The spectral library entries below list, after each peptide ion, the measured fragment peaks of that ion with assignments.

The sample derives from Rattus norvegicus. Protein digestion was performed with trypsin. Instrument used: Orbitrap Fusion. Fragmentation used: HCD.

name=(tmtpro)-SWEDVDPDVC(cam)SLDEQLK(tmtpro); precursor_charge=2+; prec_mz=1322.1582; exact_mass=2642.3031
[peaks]
> 136.076 = 5
> 138.055 = 5
> 173.501 = 24
> 175.119 = 9
> 213.087 = 10 (int DP)
> 230.170 = 36
> 232.177 = 7
> 233.180 = 21
> 305.214 = 37 (intact tag)
> 312.155 = 8 (int VDP)
> 328.114 = 5 (int DPD)
> 364.251 = 11 (a1)
> 374.236 = 6
> 381.177 = 4
> 388.288 = 8
> 392.246 = 51 (b1)
> 398.203 = 5
> 405.278 = 6
> 427.182 = 6 (int DVDP)
> 433.273 = 24
> 451.320 = 82 (y1)
> 472.186 = 7 (int PDVC(cam))
> 476.181 = 5 (int C(cam)SLD)
> 533.336 = 5
> 550.331 = 11 (a2)
> 560.315 = 7 (b2-H2O)
> 561.331 = 18
> 564.404 = 38 (y2)
> 578.326 = 19 (b2)
> 675.436 = 10 (y3-NH3)
> 679.373 = 8 (a3)
> 692.462 = 20 (y3)
> 696.400 = 7
> 707.368 = 28 (b3)
> 724.395 = 19
> 787.329 = 9
> 803.494 = 9 (y4-H2O)
> 821.505 = 29 (y4)
> 822.395 = 89 (b4)
> 860.467 = 6
> 887.458 = 13
> 893.470 = 5 (a5)
> 912.526 = 10
> 913.527 = 10
> 921.463 = 27 (b5)
> 936.532 = 18 (y5)
> 972.549 = 5
> 1000.540 = 14
> 1018.480 = 8 (b6-H2O)
> 1035.490 = 5
> 1036.490 = 100 (b6)
> 1049.615 = 7 (y6)
> 1099.611 = 7
> 1100.614 = 10
> 1122.663 = 11
> 1123.665 = 15
> 1136.647 = 11 (y7)
> 1248.571 = 16 (b8)
> 1296.678 = 9 (y8)
> 1303.617 = 5
> 1347.639 = 5 (b9)
> 1395.749 = 7 (y9)
> 1543.829 = 10
> 1607.827 = 16 (y11)
//
Probability: 99%

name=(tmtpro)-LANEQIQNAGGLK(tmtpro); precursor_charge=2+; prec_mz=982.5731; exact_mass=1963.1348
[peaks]
> 173.149 = 6
> 173.498 = 59
> 173.503 = 16
> 175.119 = 13
> 230.170 = 58
> 232.177 = 13
> 233.180 = 23
> 248.194 = 5
> 304.230 = 6
> 305.214 = 53 (intact tag)
> 315.131 = 5 (int ANE)
> 348.256 = 13
> 372.151 = 6 (int NEQ)
> 376.251 = 24
> 388.287 = 14
> 390.303 = 24 (a1)
> 418.298 = 60 (b1)
> 420.241 = 7
> 451.320 = 100 (y1)
> 468.278 = 9
> 489.335 = 48 (b2)
> 513.230 = 5
> 557.301 = 6
> 564.404 = 33 (y2)
> 588.352 = 5
> 603.378 = 25 (b3)
> 621.424 = 17 (y3)
> 636.315 = 15
> 663.471 = 10
> 674.415 = 17
> 678.345 = 7
> 678.446 = 32 (y4)
> 704.425 = 8 (a4)
> 732.420 = 38 (b4)
> 749.448 = 8
> 749.483 = 25 (y5)
> 760.465 = 5
> 788.459 = 26
> 832.484 = 16 (a5)
> 859.930 = 34
> 860.479 = 59 (b5)
> 862.891 = 5
> 863.526 = 19 (y6)
> 870.414 = 6
> 945.565 = 6 (a6)
> 973.564 = 26 (b6)
> 991.585 = 23 (y7)
> 1002.555 = 5
> 1034.469 = 7
> 1101.618 = 21 (b7)
> 1104.669 = 6 (y8)
> 1175.690 = 5
> 1176.696 = 15
> 1215.662 = 10 (b8)
> 1228.620 = 6
> 1229.588 = 5
> 1232.727 = 9 (y9)
> 1286.703 = 13 (b9)
> 1513.836 = 5 (b12)
> 1792.995 = 7
> 1802.994 = 5
> 1804.008 = 18
> 1807.016 = 8
> 1809.022 = 11
//
Probability: 99%